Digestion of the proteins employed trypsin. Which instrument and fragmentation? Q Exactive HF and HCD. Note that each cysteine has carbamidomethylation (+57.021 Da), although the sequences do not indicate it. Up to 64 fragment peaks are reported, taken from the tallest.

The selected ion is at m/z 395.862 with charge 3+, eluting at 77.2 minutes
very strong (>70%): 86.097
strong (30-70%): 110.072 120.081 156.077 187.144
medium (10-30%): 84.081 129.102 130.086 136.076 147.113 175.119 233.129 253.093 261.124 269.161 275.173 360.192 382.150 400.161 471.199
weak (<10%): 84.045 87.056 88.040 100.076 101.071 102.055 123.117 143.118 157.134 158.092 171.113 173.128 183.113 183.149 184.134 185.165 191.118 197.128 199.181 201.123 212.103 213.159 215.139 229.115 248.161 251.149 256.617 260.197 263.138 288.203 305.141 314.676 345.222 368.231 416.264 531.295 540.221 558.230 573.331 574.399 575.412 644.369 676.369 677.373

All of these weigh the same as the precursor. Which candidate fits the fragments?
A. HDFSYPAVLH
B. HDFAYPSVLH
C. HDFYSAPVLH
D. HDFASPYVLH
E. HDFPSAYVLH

D (HDFASPYVLH). b and y ions matched in the spectrum: 5 for A, 6 for B, 5 for C, 9 for D and 6 for E.

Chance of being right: 99%
Peak annotations:
ion	m/z
immonium L/I	86.10
immonium D	88.04
immonium H	110.07
immonium F	120.08
immonium Y	136.08
y1+	156.08
int. VL-CO	185.17
int. VL	213.16
int. PY-CO	233.13
y2-H2O+	251.15
b2+	253.09
int. PY	261.12
int. YV	263.14
y2+	269.16
y5++	314.68
int. PYV	360.19
y3+	368.23
b3-H2O+	382.15
b3+	400.16
b4+	471.20
y4+	531.30
b5-H2O+	540.22
b5+	558.23